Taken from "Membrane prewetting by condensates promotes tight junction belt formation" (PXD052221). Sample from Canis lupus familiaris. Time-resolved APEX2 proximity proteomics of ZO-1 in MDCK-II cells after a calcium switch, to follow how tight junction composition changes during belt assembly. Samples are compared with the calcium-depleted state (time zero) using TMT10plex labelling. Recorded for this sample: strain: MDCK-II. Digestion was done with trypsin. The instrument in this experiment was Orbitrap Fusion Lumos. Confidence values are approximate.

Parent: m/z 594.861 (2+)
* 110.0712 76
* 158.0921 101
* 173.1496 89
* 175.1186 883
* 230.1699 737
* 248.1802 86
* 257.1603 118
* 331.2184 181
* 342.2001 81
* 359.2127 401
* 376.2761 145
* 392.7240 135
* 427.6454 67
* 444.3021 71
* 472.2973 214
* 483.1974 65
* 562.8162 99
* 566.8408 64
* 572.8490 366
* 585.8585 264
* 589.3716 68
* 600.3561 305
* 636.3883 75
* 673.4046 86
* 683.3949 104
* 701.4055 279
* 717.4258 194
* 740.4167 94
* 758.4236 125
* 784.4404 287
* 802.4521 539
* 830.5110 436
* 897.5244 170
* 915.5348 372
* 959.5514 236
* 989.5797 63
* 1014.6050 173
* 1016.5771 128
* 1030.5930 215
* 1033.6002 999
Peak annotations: {"y(1)": 175.1186, "y(5)": 589.3716, "y(6)": 717.4258, "y(7)": 830.5110, "b(1)": 359.2127, "b(2)": 472.2973, "b(3)": 600.3561, "b(4)": 701.4055, "b(5)": 802.4521, "b(6)": 915.5348, "b(7)": 1014.6050, "y(1)-NH3": 158.0921, "y(2)-NH3": 257.1603, "b(4)-H2O": 683.3949, "b(5)-H2O": 784.4404, "b(6)-H2O": 897.5244, "a(1)": 331.2184, "a(2)": 444.3021, "a(4)": 673.4046, "prec-H2O^2": 585.8585, "cleaved tag": 230.1699}
Top hit: [TMT6plex]-ELQTTLVR, 0.99
Formula: C49[13C]4H94N13[15N]O16
Monoisotopic mass: 1187.7077 Da
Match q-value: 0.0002
Protein: UTP20 small subunit processome component (UTP20, A0A8C0NE50)
Position in protein: 1887-1894
Measured neutral mass: 1187.707 Da
Order taken from the database: none